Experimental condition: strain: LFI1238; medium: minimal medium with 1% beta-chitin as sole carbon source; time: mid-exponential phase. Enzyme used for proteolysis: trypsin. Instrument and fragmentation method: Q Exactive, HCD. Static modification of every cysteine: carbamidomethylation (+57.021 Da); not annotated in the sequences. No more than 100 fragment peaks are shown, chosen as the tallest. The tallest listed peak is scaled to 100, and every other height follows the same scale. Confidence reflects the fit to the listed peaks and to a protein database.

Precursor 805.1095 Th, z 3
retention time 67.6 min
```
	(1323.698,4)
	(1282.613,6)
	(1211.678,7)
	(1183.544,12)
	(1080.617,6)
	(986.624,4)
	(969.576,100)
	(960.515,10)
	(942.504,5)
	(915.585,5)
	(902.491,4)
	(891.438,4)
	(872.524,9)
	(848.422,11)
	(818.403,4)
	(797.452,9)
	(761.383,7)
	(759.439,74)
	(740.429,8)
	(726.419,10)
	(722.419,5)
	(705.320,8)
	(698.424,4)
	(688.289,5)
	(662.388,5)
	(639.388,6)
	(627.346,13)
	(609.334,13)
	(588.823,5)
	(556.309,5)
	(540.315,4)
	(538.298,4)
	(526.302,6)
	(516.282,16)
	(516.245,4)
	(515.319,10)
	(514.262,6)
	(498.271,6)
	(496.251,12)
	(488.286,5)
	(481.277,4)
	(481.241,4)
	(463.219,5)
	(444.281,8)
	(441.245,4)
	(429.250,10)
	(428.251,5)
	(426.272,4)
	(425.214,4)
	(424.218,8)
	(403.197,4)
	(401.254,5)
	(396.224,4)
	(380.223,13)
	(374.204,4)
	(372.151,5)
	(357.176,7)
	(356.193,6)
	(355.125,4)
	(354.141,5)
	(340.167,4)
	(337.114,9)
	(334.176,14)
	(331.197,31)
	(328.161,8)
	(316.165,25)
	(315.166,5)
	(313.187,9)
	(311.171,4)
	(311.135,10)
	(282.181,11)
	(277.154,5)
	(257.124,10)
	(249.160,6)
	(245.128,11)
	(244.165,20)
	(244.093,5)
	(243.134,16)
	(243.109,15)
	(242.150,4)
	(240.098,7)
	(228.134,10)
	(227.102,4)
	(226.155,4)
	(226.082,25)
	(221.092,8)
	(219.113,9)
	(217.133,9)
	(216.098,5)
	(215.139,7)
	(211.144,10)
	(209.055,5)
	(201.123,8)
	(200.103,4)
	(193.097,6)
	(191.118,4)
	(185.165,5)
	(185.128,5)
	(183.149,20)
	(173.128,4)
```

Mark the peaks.
y2 244.165, y3 331.197, y4 444.281, y5 515.319, y6 662.388, y7 759.439, y7++ 380.223, y8 872.524, y9 969.576, y11 1211.678, b2 201.123, b4 428.251, b5 556.309, b6 627.346, b7 740.429, b8 797.452, b9 960.515, y2-H2O 226.155, y3-H2O 313.187, y4-H2O 426.272, y5-H2O++ 249.160, y10-NH3 1080.617, y10-H2O++ 540.315, y12-NH3 1323.698, b3-H2O 282.181, b5-H2O 538.298, b6-H2O 609.334, b7-H2O 722.419, b9-H2O 942.504, a2 173.128, int PL-CO 183.149, int AI 185.128, int FA-CO 191.118, int GY-CO 193.097, int QA 200.103, int PL 211.144, int LE-CO 215.139, int EN-CO 216.098, int PF-CO 217.133, int FA 219.113, int GY 221.092, int EN-H2O 226.082, int VQ 228.134, int AIG 242.150, int NQ 243.109, int LE 243.134, int EN 244.093, int PF 245.128, int QQ 257.124, int YL 277.154, int SVQ 315.166, int PFA 316.165, int QQA 328.161, int IGY 334.176, int ENQ-H2O 354.141, int VQQ 356.193, int LEN 357.176, int ENQ 372.151, int LPFA 429.250, int QQAI 441.245, int GYLE 463.219, int PFALS 516.282, int PLPFA 526.302, int PLPFAL 639.388

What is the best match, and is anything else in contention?
1) LSVQQAIGYLENQPLPFALSPK	very strong

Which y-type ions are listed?
y2, y3, y4, y5, y6, y7, y8, y9 and y11.

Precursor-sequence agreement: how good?
Computed m/z 805.1090, giving +0.6 ppm error.

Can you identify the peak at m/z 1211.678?
Peak at m/z 1211.678, assigned y11: the last 11 residues (NQPLPFALSPK), charge 1+.

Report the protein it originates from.
Periplasmic solute binding receptor protein (torT, B6EI78), residues 277 to 298.